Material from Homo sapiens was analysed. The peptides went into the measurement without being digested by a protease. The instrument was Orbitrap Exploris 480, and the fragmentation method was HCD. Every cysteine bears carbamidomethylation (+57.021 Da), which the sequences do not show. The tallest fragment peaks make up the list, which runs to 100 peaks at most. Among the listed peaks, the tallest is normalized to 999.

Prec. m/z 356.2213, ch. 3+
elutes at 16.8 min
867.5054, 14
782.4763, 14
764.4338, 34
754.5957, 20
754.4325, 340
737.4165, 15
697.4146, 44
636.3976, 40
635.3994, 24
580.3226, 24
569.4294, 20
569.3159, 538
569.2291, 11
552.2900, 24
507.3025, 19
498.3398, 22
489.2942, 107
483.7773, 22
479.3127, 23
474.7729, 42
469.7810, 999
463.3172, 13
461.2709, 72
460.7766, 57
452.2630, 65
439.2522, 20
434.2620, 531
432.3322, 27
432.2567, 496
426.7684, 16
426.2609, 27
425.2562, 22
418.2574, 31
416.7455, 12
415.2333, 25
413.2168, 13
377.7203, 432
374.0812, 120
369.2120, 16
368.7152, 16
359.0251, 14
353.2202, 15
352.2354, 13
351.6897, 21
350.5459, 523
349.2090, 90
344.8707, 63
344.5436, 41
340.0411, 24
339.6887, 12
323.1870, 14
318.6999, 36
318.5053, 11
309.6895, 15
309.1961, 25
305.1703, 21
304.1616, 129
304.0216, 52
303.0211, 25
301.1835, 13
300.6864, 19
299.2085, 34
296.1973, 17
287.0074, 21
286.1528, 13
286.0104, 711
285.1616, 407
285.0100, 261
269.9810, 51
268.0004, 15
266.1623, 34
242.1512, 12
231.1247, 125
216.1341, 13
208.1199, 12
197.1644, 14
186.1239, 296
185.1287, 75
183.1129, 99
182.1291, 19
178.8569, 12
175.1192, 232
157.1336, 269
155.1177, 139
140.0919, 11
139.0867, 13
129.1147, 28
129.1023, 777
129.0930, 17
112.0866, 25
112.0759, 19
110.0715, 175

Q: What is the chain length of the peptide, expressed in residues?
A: 9 residues long.

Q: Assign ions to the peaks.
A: 175.12 -> y1 +R, 304.16 -> y2 +E, 432.26 -> y3 +K, 569.32 -> y4 +H, 285.16 -> y4^2, 697.41 -> y5 +K, 349.21 -> y5^2, 754.43 -> y6 +G, 377.72 -> y6^2, 434.26 -> y7^2 +L, 469.78 -> y8^2 +A, 498.34 -> b5, 635.40 -> b6 +H, 286.15 -> y2-H2O, 415.23 -> y3-NH3, 208.12 -> y3-NH3^2, 552.29 -> y4-NH3, 368.72 -> y6-H2O^2, 425.26 -> y7-H2O^2, 460.78 -> y8-H2O^2, 461.27 -> y8-NH3^2, 182.13 -> b2-H2O, 183.11 -> b2-NH3, 296.20 -> b3-NH3, 352.24 -> b4-H2O, 353.22 -> b4-NH3, 309.20 -> b6-H2O^2, 309.69 -> b6-NH3^2, 350.55 -> p-NH3^3, 157.13 -> AL-CO internal, 185.13 -> AL internal, 186.12 -> GK internal, 242.15 -> ALG internal, 266.16 -> KH internal, 299.21 -> LGK internal, 110.07 -> Imm-H, 112.09 -> Imm-R-NH3, 129.11 -> Imm-R

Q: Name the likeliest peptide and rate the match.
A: KALGKHKER
Match confidence: 99%

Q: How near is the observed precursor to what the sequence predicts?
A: Using the theoretical m/z of 356.2208, one obtains an error of +1.3 ppm.

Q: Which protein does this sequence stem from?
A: Heterogeneous nuclear ribonucleoprotein F (HNRNPF, P52597), residues 167 to 175.